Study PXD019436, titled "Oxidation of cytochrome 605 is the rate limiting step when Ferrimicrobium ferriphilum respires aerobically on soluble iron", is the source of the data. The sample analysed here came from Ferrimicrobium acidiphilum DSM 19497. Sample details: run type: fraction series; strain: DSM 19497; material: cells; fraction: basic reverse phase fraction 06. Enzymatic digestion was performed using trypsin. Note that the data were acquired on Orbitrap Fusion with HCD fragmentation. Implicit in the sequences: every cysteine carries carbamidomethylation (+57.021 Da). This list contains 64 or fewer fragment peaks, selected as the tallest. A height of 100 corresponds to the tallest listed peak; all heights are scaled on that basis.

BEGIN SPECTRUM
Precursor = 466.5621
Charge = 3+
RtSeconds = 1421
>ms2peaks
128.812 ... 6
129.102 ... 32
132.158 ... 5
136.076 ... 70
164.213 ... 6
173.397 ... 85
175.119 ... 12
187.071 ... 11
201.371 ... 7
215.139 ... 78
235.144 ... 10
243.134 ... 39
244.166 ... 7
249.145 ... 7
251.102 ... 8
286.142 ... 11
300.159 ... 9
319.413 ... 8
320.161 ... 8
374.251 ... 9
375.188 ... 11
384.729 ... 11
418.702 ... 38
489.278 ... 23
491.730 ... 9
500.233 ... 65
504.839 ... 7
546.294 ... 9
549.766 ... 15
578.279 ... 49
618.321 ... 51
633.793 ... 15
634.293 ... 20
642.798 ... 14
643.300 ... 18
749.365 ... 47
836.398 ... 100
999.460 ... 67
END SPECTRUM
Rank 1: LEGVYSMEDAKR (confidence 0.99)
Molecular formula: C59H96N16O21S
Monoisotopic mass: 1396.6657 Da
Error: -0.9 ppm
Share of listed intensity explained: 79%
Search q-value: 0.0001
Source protein: Ribosome maturation factor RimM (rimM, A0A0D8FYE4)
Location: 75-86
Organism: Ferrimicrobium acidiphilum
Interpreted peaks:
ion	m/z
y1	175.119
y3	374.251
y4	489.278
y5	618.321
y6	749.365
y6²⁺	375.188
y7	836.398
y7²⁺	418.702
y8	999.460
y8²⁺	500.233
y9²⁺	549.766
y10²⁺	578.279
y11²⁺	642.798
b2	243.134
b3	300.159
y11-H2O²⁺	633.793
y11-NH3²⁺	634.293
a2	215.139
int EG	187.071
int YS	251.102
int EGV	286.142
int GVY	320.161
Y immonium	136.076
y11²⁺ isotope	643.300